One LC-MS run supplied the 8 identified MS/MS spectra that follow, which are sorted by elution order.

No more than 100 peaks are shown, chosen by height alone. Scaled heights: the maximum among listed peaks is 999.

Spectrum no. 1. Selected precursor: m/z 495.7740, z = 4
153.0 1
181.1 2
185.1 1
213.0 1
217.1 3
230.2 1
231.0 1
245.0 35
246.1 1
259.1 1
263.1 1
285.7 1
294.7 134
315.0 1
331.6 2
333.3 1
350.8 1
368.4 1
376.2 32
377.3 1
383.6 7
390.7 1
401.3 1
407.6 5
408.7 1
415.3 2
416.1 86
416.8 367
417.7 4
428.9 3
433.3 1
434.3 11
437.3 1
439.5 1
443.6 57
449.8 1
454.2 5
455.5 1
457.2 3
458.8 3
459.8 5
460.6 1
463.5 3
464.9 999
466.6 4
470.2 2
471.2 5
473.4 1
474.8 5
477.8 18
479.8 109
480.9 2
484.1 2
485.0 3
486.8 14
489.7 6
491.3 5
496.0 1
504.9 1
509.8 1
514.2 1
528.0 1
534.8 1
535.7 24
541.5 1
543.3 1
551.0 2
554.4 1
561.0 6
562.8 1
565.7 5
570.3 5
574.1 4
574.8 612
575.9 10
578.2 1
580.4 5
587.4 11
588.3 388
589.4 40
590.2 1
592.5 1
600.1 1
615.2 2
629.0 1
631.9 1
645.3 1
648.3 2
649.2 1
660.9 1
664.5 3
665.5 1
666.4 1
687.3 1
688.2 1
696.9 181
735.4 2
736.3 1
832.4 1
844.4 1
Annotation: y5++ (376.2), y9++ (574.8), y11+++ (464.9), b5++ (416.8), y4++ or b3++ (294.7), y4 or b3 (588.3), y11++ or b10++ (696.9)
Top candidate: (tmt)-VMQMLLNGLYYIHR
Match probability: 0.90
Competing matches: none
Molecular formula: C88[13C]4H147N22[15N]O21S2
Organism: Homo sapiens
Observed mass: 1979.067 Da
Order not fixed by the main ion series: V1-Q3, M4-L5, L6-L9, Y10-R14

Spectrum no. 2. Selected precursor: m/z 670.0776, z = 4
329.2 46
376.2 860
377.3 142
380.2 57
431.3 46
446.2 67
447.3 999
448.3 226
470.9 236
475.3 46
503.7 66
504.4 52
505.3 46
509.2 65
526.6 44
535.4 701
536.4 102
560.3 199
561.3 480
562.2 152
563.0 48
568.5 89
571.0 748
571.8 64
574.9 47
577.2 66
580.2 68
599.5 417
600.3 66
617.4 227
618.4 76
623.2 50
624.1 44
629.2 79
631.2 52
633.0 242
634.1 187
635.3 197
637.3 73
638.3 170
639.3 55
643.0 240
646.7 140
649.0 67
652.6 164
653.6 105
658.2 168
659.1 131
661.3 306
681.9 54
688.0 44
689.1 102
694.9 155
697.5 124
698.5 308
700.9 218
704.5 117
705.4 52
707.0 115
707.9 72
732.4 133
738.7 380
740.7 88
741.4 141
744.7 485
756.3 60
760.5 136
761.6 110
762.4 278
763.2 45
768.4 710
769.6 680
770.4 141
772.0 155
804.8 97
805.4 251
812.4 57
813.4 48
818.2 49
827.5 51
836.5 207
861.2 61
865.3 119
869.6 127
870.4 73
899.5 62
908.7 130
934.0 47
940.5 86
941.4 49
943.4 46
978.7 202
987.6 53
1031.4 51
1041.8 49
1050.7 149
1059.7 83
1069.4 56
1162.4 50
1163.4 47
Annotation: y1 (376.2), y2 (447.3), y3 (560.3), y4 (617.4), y5 (704.5), y8++ (475.3), y10++ (568.5), y11++ (633.0), y12++ (697.5), y13++ (740.7), y15++ (804.8), y16++ (869.6), b2 (446.2), b3 (561.3), b4 (658.2), b6 (812.4), b7 (940.5), b8 (1069.4), b8++ (535.4), b9++ (571.0), b11++ (643.0), b13++ (772.0), b14++ (836.5), b15++ (865.3), b16++ (908.7), y14-H2O++ (760.5), b12-H2O++ (698.5), y4-H2O or b10++ (599.5), y1 isotope (377.3), y2 isotope (448.3), b3 isotope (562.2), y4 isotope (618.4), y5 isotope (705.4), b7 isotope (941.4)
Top candidate: (tmt)-SEDPPGQEAGSEEEGSSASGLAK(tmt)
Match probability: 0.99
Competing matches: none
Molecular formula: C104[13C]8H179N27[15N]2O46
Organism: Homo sapiens
Observed mass: 2676.281 Da
Order not fixed by the main ion series: S1-E2, P5-G6, S17-A18

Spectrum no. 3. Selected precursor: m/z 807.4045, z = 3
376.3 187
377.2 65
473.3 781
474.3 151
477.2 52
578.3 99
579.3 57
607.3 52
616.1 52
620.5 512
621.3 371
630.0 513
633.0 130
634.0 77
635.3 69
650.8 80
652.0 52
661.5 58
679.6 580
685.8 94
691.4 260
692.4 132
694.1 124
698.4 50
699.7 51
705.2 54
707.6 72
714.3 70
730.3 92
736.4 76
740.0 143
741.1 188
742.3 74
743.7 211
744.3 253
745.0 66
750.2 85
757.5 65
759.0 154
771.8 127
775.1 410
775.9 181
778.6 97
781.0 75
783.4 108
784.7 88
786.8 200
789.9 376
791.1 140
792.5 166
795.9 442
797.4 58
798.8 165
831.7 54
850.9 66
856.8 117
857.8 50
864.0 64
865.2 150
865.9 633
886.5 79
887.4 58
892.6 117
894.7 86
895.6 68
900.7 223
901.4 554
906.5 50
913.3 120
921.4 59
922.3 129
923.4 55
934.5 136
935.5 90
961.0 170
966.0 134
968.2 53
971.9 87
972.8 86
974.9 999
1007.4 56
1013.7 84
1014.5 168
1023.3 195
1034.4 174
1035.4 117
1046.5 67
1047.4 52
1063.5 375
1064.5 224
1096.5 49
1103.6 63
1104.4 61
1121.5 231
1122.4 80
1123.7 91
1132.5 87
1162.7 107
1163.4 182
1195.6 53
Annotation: y1 (376.3), y2 (473.3), y3 (620.5), y4 (691.4), y6 (934.5), y7 (1063.5), y9++ (650.8), y10++ (694.1), y13++ (850.9), y14++ (894.7), b6 (921.4), b7 (1034.4), b8 (1121.5), b9++ (630.0), b10++ (679.6), b11++ (744.3), b13++ (865.2), b14++ (901.4), b15++ (974.9), y7-NH3 (1046.5), y1 isotope (377.2), y2 isotope (474.3), y4 isotope (692.4), y6 isotope (935.5), b7 isotope (1035.4), y7-NH3 isotope (1047.4), y7 isotope (1064.5), b8 isotope (1122.4)
Top candidate: (tmt)-QC(cam)DSSNISHVENEAFPK(tmt)
Match probability: 0.99
Competing matches: none
Molecular formula: C97[13C]8H164N26[15N]2O35S
Organism: Homo sapiens
Observed mass: 2419.192 Da
Order not fixed by the main ion series: Q1-D3, S5-N6, N12-E13

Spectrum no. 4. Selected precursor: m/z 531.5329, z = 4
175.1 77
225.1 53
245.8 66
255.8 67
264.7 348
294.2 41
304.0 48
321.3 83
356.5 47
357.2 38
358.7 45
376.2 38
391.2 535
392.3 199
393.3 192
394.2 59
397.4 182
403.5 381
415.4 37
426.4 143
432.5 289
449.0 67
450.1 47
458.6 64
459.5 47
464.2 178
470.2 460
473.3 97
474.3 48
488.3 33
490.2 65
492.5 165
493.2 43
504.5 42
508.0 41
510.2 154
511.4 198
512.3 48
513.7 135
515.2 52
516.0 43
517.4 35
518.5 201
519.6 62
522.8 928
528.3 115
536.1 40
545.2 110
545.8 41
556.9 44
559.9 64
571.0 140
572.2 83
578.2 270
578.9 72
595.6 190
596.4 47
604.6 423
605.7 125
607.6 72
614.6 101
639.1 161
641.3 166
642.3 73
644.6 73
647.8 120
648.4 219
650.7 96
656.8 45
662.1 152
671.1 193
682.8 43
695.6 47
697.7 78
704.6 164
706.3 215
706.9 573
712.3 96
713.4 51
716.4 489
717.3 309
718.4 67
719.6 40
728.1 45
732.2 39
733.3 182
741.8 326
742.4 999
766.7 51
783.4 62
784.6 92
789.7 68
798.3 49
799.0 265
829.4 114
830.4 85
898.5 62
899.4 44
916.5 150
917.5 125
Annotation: y1 (175.1), y3 (391.2), y4 (528.3), y4++ (264.7), y5 (641.3), y5++ (321.3), y6 (712.3), y7 (783.4), y9++ (492.5), y11++ (604.6), y11+++ (403.5), y12++ (647.8), y12+++ (432.5), y13++ (704.6), y13+++ (470.2), b2 (490.2), b4 (716.4), b5 (829.4), b6 (916.5), b8++ (571.0), b9++ (614.6), b10++ (671.1), b11++ (706.3), b12++ (741.8), y4-H2O (510.2), b6-H2O (898.5), b10-H2O++ (662.1), y3 isotope (392.3), y5 isotope (642.3), y6 isotope (713.4), b6-H2O isotope (899.4)
Top candidate: (tmt)-YPPELSHSSLAALHSER
Match probability: 0.99
Competing matches: none
Molecular formula: C91[13C]4H148N25[15N]O29
Organism: Homo sapiens
Observed mass: 2122.102 Da
Order not fixed by the main ion series: Y1-P2, P3-E4, H7-S8, S15-E16

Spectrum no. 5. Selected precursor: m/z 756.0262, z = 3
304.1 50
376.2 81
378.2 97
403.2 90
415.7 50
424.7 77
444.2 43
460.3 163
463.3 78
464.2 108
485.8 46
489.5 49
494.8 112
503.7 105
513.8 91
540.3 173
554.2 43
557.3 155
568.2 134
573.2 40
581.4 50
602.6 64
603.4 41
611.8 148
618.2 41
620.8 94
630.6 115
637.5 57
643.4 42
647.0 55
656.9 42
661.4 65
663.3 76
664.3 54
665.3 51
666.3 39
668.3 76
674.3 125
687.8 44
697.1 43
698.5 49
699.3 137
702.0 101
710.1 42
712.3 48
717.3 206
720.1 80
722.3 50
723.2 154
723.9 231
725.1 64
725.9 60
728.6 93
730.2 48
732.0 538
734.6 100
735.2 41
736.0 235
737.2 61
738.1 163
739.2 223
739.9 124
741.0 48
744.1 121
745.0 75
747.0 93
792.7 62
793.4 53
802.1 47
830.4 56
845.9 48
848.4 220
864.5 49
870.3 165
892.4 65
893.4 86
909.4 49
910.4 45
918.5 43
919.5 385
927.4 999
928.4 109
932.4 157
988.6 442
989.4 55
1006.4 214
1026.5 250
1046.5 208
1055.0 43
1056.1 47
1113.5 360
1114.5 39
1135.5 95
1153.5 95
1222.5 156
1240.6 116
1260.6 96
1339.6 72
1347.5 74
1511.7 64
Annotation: y3 (403.2), y4 (540.3), y5 (668.3), y6++ (378.2), y7 (870.3), y8 (927.4), y8++ (464.2), y9 (1026.5), y9++ (513.8), y10 (1113.5), y10++ (557.3), y11 (1260.6), y11++ (630.6), y12 (1347.5), y12++ (674.3), b2 (444.2), b3 (573.2), b5 (717.3), b6 (848.4), b7 (919.5), b8 (1006.4), b9 (1153.5), b10 (1240.6), b10++ (620.8), b11 (1339.6), b13 (1511.7), b16++ (932.4), b18++ (1046.5), y8-H2O (909.4), b6-H2O (830.4), b9-H2O (1135.5), b9-H2O++ (568.2), b10-H2O (1222.5), b10-H2O++ (611.8), b5-H2O or b12++ (699.3), b17++ or b8-H2O (988.6), y8 isotope (928.4), y10 isotope (1114.5)
Top candidate: (tmt)-VDEGSMASFSVGDSQHLDR
Match probability: 0.99
Competing matches: none
Molecular formula: C91[13C]4H149N26[15N]O35S
Organism: Homo sapiens
Observed mass: 2265.057 Da
Order not fixed by the main ion series: V1-D2, G4-S5, L17-D18

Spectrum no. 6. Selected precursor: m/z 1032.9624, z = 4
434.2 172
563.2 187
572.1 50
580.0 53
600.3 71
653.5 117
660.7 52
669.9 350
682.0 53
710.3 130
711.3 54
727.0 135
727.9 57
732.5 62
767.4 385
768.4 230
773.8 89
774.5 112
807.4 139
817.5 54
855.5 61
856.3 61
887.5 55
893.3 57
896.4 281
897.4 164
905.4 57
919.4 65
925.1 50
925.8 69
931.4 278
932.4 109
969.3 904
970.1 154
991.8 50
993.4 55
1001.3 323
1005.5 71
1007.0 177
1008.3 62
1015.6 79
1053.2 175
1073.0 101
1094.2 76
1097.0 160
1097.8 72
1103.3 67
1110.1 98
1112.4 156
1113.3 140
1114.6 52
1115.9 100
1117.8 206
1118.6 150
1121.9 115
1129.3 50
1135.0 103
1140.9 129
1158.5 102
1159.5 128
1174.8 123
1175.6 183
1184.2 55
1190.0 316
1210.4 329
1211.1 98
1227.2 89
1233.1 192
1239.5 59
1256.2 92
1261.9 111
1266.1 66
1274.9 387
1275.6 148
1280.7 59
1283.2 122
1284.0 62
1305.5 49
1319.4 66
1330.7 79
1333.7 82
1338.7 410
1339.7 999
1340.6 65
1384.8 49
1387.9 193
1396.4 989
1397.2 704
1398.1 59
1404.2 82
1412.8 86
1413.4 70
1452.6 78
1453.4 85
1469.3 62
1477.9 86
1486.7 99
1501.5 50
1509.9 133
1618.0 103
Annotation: y4 (434.2), y5 (563.2), y6 (710.3), y7 (767.4), y8 (896.4), y10 (1112.4), y12++ (669.9), y13 (1452.6), y13++ (727.0), y20++ (1097.0), y22++ (1239.5), y23++ (1283.2), y24++ (1333.7), y26++ (1412.8), b3 (600.3), b6 (931.4), b8 (1158.5), b9 (1305.5), b15++ (969.3), b17++ (1053.2), b18++ (1117.8), b19++ (1174.8), b20++ (1210.4), b21++ (1274.9), b23++ (1396.4), y12 or b22++ (1338.7), y6 isotope (711.3), y7 isotope (768.4), y8 isotope (897.4), b6 isotope (932.4), y10 isotope (1113.3), y13 isotope (1453.4)
Top candidate: (tmt)-QEISEDVQFGTTSERPAENAEENPESEEGFESGDR
Match probability: 0.99
Competing matches: none
Molecular formula: C167[13C]4H259N46[15N]O72
Organism: Homo sapiens
Observed mass: 4127.820 Da
Order not fixed by the main ion series: Q1-I3, S4-D6, V7-Q8, G10-T11, E14-R15, P16-A17, P24-E25, S26-E27, S32-R35

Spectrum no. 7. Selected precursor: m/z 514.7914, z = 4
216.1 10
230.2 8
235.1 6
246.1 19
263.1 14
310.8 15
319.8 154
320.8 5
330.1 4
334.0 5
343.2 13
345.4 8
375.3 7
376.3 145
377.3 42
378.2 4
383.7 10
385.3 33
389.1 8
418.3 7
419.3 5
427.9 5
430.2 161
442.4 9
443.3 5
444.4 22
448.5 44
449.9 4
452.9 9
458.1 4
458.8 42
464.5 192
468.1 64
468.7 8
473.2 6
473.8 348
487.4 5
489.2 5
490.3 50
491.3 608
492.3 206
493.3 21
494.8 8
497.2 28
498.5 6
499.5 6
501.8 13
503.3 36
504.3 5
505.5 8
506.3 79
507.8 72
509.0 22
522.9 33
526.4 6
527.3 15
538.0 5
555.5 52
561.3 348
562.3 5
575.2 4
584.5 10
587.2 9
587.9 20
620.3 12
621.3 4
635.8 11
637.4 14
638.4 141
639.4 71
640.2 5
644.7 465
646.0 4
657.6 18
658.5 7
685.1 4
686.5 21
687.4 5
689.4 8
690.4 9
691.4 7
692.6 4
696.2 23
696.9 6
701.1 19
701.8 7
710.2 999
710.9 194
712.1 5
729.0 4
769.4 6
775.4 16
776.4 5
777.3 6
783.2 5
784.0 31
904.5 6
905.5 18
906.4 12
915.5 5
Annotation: y1 (376.3), y2 (491.3), y3 (638.4), y3++ (319.8), y4++ (385.3), y10+++ (464.5), b10++ (644.7), b10+++ (430.2), b11++ (710.2), b11+++ (473.8), b13+++ (561.3), y1 isotope (377.3), y2 isotope (492.3), y3 isotope (639.4)
Top candidate: (tmt)-IVSHTHLGVNMFDK(tmt)
Match probability: 0.98
Competing matches: none
Molecular formula: C87[13C]8H152N22[15N]2O24S
Organism: Homo sapiens
Observed mass: 2055.136 Da
Order not fixed by the main ion series: I1-H4, T5-N10

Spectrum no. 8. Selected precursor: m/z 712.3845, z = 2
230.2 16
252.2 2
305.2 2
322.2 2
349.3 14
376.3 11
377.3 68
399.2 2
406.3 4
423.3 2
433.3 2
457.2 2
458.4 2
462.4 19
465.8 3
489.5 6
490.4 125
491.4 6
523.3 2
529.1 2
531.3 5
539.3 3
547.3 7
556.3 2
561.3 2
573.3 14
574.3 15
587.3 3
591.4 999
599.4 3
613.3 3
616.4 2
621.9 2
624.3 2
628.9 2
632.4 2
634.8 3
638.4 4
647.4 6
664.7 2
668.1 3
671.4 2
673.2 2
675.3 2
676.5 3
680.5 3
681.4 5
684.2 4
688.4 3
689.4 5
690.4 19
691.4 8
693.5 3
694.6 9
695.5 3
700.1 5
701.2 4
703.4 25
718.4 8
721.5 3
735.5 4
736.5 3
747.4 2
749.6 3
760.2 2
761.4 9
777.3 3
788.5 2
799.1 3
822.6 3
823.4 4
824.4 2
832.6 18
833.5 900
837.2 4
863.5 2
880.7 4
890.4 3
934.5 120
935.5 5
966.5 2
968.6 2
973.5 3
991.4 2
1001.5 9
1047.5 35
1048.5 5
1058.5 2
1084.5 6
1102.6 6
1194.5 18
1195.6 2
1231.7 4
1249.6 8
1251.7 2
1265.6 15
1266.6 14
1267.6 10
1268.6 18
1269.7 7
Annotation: y5 (591.4), y8 (934.5), y9 (1047.5), b1 (377.3), b2 (490.4), b5 (833.5), prec-H2O++ (703.4), b2 isotope (491.4), y8 isotope (935.5), y9 isotope (1048.5)
Top candidate: (tmt)-FLPMDPATFR
Match probability: 0.90
Competing matches: none
Molecular formula: C64[13C]4H103N14[15N]O16S
Organism: Homo sapiens
Observed mass: 1422.754 Da
Order not fixed by the main ion series: P3-D5, P6-R10

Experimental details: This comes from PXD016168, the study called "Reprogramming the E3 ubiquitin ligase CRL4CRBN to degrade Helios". The material is from Homo sapiens. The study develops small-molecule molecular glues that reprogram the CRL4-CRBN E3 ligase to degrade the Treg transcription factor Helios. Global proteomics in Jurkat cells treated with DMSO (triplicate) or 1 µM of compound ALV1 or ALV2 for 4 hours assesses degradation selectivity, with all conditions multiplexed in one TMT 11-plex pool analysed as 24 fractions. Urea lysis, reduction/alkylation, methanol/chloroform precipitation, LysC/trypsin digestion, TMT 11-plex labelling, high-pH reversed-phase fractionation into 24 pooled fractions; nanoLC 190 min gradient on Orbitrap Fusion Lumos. Experimental condition: run type: fraction series; strain: Jurkat; material: cells; health: T-cell acute lymphoblastic leukemia cell line; time: 4 hours; tmt channels: vehicle (DMSO) x3, ALV1 1 µM, ALV2 1 µM; fraction: 1. The proteins underwent trypsin digestion. The measurements used Orbitrap Fusion Lumos as the mass spectrometer and CID for fragmentation. Low-resolution MS/MS; allow 0.5 m/z on fragment masses.